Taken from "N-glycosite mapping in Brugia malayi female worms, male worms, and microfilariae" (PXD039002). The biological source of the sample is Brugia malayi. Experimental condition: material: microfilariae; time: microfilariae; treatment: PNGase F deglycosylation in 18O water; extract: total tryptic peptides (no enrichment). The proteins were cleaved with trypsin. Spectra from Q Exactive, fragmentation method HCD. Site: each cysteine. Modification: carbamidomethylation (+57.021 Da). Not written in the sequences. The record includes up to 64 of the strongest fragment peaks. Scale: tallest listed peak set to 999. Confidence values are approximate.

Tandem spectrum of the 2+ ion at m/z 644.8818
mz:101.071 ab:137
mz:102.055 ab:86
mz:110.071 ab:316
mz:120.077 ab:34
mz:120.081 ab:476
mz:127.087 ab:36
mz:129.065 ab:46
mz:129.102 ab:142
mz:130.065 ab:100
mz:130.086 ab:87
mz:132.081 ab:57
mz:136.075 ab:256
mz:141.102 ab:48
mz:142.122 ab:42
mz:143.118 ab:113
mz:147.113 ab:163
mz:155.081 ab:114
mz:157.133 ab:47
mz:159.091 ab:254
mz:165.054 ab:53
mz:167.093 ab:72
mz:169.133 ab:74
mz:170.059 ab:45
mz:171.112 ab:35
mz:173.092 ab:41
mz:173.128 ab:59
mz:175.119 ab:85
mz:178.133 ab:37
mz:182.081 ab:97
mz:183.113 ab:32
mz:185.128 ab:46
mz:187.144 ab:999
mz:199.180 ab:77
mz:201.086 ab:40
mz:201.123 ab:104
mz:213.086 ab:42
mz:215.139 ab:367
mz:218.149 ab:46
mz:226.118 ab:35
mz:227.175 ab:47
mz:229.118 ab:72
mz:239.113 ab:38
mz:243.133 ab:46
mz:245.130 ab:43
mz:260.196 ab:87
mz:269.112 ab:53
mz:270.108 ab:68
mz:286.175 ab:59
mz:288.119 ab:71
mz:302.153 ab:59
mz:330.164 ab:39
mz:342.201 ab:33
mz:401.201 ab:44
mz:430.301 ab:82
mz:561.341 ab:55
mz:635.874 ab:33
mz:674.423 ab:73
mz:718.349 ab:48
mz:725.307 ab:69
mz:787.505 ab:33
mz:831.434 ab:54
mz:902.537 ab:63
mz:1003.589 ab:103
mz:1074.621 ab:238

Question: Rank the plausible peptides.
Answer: TLATDILMGLIK (confident, 99%)

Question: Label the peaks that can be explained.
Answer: 129.102 -> y1-H2O, 130.086 -> y1-NH3, 147.113 -> y1, 187.144 -> a2, 215.139 -> b2, 260.196 -> y2, 270.108 -> internal ATD-H2O, 286.175 -> b3, 288.119 -> internal ATD, 302.153 -> internal LMG, 330.164 -> internal TDI, 342.201 -> internal DIL, 401.201 -> internal LATD, 430.301 -> y4, 561.341 -> y5, 635.874 -> prec-H2O^2, 674.423 -> y6, 787.505 -> y7, 902.537 -> y8, 1003.589 -> y9, 1074.621 -> y10

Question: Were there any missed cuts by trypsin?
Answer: No site was missed.

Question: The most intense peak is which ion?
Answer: The peak at m/z 187.144 is the ion a2, which here means the first 2 residues (TL), charge 1+, minus CO.

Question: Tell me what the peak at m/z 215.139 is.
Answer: m/z 215.139 is assigned as b2, that is, the first 2 residues (TL), charge 1+.